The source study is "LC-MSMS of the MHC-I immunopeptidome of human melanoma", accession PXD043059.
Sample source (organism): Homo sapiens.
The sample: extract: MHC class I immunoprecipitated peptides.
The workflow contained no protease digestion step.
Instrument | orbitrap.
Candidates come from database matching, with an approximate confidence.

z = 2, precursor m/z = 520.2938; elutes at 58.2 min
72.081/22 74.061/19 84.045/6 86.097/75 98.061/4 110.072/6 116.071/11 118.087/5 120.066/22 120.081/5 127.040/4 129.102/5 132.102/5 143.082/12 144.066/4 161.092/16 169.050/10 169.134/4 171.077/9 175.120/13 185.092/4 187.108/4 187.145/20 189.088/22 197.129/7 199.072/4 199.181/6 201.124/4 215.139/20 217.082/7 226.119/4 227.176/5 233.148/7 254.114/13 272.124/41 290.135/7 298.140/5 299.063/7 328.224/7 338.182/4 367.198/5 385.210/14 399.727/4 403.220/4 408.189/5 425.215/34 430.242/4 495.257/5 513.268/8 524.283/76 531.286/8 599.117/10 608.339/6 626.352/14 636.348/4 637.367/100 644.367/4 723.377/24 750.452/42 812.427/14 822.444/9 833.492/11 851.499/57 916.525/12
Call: STTLLVSYR
P(correct): 99%
Theoretical neutral mass: 1038.5710 Da
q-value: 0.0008
Taxon: Homo sapiens
Residues whose order the peaks leave open: S1-T2
Fragment annotation: 72.081 Imm-V | 74.061 Imm-T | 86.097 Imm-L/I | 161.092 a2 | 171.077 b2-H2O | 175.120 y1 | 187.108 internal VS | 187.145 internal TL-CO | 189.088 b2 | 197.129 internal TL-H2O | 199.181 internal LL-CO | 215.139 internal TL | 227.176 internal LL | 272.124 b3-H2O | 290.135 b3 | 328.224 internal TLL | 338.182 y2 | 385.210 b4-H2O | 403.220 b4 | 408.189 y3-NH3 | 425.215 y3 | 524.283 y4 | 637.367 y5 | 750.452 y6 | 833.492 y7-H2O | 851.499 y7